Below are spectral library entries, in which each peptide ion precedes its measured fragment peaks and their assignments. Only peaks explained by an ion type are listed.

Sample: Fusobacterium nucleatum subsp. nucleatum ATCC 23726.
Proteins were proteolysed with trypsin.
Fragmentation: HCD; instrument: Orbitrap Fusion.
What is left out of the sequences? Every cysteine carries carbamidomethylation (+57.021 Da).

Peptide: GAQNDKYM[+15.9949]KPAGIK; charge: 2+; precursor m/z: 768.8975
m/z 736.897 I 100 annotation parent-CH4SO^2 / m/z 485.312 I 93 annotation y5 / m/z 129.102 I 43 annotation y1-H2O / m/z 777.354 I 31 annotation b7 / m/z 760.374 I 31 annotation parent-NH3^2 / m/z 257.124 I 28 annotation b3 / m/z 226.119 I 27 annotation int(PAG) / m/z 317.221 I 27 annotation y3 / m/z 859.513 I 26 annotation y8-CH4SO / m/z 147.113 I 23 annotation y1 /
m/z 130.086 I 16 annotation y1-NH3 / m/z 923.516 I 15 annotation y8 / m/z 759.352 I 15 annotation b7-H2O / m/z 129.066 I 14 annotation b2 / m/z 136.075 I 14 annotation imm Y / m/z 1051.600 I 14 annotation y9 / m/z 389.178 I 13 annotation b7^2 / m/z 339.203 I 13 annotation int(PAGI)
Certainty: confident, 99%